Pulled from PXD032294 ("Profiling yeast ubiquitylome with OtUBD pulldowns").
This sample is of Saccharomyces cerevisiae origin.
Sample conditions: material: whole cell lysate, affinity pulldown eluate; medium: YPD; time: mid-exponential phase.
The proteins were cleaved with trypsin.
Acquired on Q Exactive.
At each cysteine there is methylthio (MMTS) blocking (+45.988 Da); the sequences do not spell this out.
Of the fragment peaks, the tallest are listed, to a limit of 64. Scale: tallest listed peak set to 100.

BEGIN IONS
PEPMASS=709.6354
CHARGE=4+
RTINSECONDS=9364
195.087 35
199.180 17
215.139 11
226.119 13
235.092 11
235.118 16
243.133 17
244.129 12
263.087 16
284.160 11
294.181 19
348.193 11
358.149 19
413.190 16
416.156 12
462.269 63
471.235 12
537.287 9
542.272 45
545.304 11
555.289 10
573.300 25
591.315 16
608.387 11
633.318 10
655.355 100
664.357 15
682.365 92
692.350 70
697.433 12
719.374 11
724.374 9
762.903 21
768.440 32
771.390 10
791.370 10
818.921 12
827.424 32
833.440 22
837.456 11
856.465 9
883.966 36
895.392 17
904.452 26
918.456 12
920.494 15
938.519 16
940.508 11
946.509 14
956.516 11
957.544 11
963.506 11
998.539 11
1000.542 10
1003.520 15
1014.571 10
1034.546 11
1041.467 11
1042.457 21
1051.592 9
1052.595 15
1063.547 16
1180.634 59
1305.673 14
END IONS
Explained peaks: y2 294.181 | y4 462.269 | y5 591.315 | y7 833.440 | y8 946.509 | y10 1180.634 | y13++ 762.903 | y14++ 827.424 | y15++ 883.966 | y16++ 940.508 | y18++ 1034.546 | b2 195.087 | b3 358.149 | b4 471.235 | b5 542.272 | b6 655.355 | b7 768.440 | b9 956.516 | y3-NH3 348.193 | y5-H2O 573.300 | y14-NH3++ 818.921 | b8-H2O 837.456 | b9-H2O 938.519 | b10-H2O 1051.592 | internal TI 215.139 | internal PH 235.118 | internal IE 243.133 | internal DK 244.129 | internal PHIELE 719.374
Putative IDs:
#1 GHYLAIISTIIETDKPHIELEPAFK, confident, 99%
Modified residues: none | Monoisotopic mass: 2834.5218 Da | Backbone bonds with an ion: 16 of 24 | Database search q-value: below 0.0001 | Protein match: Rab GDP-dissociation inhibitor (GDI1, P39958) | Organism: Saccharomyces cerevisiae | Precursor neutral mass: 2834.512 Da